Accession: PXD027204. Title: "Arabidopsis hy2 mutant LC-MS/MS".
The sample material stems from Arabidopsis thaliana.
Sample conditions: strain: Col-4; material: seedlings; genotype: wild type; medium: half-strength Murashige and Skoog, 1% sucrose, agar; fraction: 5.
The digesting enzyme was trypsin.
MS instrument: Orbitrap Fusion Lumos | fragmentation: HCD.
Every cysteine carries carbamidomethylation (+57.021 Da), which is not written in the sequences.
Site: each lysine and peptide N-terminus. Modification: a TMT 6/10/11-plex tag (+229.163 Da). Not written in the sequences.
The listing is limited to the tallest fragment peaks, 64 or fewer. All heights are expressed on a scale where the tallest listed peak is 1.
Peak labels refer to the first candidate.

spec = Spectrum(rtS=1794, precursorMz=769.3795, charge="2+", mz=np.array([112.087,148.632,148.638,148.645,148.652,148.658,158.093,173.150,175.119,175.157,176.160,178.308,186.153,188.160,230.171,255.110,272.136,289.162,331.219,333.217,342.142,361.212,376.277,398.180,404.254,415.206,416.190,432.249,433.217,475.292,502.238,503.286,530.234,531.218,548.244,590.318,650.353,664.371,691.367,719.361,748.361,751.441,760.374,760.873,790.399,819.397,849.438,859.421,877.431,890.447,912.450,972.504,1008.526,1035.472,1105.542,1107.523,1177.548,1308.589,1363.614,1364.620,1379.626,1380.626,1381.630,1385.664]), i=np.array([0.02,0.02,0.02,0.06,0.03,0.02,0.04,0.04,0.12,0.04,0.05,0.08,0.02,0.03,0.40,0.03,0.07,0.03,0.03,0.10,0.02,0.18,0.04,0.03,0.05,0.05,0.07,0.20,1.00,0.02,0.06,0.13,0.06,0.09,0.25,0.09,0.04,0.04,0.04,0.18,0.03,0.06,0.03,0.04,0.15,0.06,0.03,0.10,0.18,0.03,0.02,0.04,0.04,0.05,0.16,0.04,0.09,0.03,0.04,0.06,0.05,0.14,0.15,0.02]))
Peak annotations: imm R-NH3 112.087 | y1-NH3 158.093 | y1 175.119 | tag ion 230.171 | y2-NH3 272.136 | y2 289.162 | a1 333.217 | b1 361.212 | a2 404.254 | y4-H2O 415.206 | y4-NH3 416.190 | b2 432.249 | y4 433.217 | a3 475.292 | b3 503.286 | y5-H2O 530.234 | y5-NH3 531.218 | y5 548.244 | b4 590.318 | a5 691.367 | b5 719.361 | y7 748.361 | p-H2O++ 760.374 | p-NH3++ 760.873 | b6 790.399 | y8 819.397 | a7 849.438 | b7-H2O 859.421 | b7 877.431 | b8-H2O 972.504 | y10 1035.472 | b9 1105.542 | y12 1177.548
Proposed peptide: MAASEASIN[+0.9840]GSNR, very high
Calculated mass: 1536.7405 Da
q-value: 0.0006
Observed mass: 1536.744 Da